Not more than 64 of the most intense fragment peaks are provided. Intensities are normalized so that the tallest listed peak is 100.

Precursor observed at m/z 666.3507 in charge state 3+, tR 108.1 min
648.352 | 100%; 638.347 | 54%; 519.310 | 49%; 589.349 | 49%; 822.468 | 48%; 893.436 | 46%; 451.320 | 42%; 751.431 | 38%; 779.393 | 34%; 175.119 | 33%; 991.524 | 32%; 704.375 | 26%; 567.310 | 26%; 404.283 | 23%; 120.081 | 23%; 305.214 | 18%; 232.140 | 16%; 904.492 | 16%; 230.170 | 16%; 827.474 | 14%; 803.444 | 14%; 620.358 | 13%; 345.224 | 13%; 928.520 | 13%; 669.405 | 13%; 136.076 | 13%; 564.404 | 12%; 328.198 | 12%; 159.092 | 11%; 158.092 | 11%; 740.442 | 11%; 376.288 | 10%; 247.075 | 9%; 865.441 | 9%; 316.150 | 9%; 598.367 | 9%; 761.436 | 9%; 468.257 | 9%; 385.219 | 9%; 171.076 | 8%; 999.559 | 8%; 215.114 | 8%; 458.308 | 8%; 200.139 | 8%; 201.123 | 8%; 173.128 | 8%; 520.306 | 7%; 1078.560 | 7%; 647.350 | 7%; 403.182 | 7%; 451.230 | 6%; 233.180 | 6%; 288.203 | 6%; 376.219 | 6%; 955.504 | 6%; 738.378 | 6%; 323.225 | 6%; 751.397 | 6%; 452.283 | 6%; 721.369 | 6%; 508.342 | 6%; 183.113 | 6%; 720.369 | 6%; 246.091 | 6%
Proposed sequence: [TMTpro]-VDEMNISTVDMILGR
Posterior probability: 99%
Modified residues: a TMTpro tag on the N-terminus | Elemental formula: C78[13C]7H146N20[15N]2O28S2 | Error: +0.4 ppm | Backbone bonds with an ion: 14 of 14 | Species: Rattus norvegicus | Precursor neutral mass: 1996.030 Da
Assigned peaks: 158.09 (y1-NH3), 173.13 (internal IS-CO), 175.12 (y1), 183.11 (internal IS-H2O), 201.12 (internal IS), 215.11 (y2-NH3), 232.14 (y2), 246.09 (internal MN), 247.08 (internal DM), 305.21 (cleaved tag), 316.15 (internal TVD), 328.20 (y3-NH3), 345.22 (y3), 376.29 (a1), 403.18 (internal STVD), 404.28 (b1), 458.31 (y4), 519.31 (b2), 589.35 (y5), 620.36 (a3), 648.35 (b3), 704.38 (y6), 751.40 (a4), 779.39 (b4), 803.44 (y7), 865.44 (a5), 893.44 (b5), 904.49 (y8), 991.52 (y9)

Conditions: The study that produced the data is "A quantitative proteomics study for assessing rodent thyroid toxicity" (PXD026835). Material from Rattus norvegicus was analysed. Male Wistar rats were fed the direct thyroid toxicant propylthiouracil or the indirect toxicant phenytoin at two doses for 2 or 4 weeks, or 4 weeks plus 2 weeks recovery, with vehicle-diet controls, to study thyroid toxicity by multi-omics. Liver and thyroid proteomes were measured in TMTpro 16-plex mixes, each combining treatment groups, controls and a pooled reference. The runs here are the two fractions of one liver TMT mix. The sample: strain: Wistar (RjHan:WI), male; material: liver; fraction: 1. Protease: trypsin. The fragmentation method was HCD, and the measurements were made on Q Exactive HF.